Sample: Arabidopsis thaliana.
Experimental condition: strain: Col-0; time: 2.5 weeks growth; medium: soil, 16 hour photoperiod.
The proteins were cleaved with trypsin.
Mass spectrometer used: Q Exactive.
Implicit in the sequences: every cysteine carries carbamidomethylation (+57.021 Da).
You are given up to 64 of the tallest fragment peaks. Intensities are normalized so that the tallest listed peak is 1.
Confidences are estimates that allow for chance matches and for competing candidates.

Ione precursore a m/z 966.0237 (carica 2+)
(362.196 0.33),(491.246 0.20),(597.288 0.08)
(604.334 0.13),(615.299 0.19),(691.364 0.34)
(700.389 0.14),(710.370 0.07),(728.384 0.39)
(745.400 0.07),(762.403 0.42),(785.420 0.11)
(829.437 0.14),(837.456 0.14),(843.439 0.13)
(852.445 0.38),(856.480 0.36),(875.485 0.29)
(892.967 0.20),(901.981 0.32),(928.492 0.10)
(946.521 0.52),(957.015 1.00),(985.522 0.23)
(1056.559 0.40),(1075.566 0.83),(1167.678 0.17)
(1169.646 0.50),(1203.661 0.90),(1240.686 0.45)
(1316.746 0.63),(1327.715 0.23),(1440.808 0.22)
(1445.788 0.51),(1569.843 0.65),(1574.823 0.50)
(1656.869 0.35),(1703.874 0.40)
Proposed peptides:
- KVEEELKEALASLESQK - 0.99
PTMs: none; Calculated mass: 1930.0259 Da; Explained intensity: 93%; Bond coverage: 16 of 16; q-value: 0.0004
Peak assignments: 491.246 [y4], 597.288 [b5-H2O], 604.334 [y5], 615.299 [b5], 691.364 [y6], 700.389 [a6], 710.370 [b6-H2O], 728.384 [b6], 762.403 [y7], 785.420 [b14++], 843.439 [y15-H2O++], 852.445 [y15++], 856.480 [b7], 875.485 [y8], 892.967 [b16++], 901.981 [y16++], 946.521 [y9], 957.015 [parent-H2O++], 985.522 [b8], 1056.559 [b9], 1075.566 [y10], 1169.646 [b10], 1203.661 [y11], 1240.686 [b11], 1316.746 [y12], 1327.715 [b12], 1440.808 [b13], 1445.788 [y13], 1569.843 [b14], 1574.823 [y14], 1656.869 [b15], 1703.874 [y15]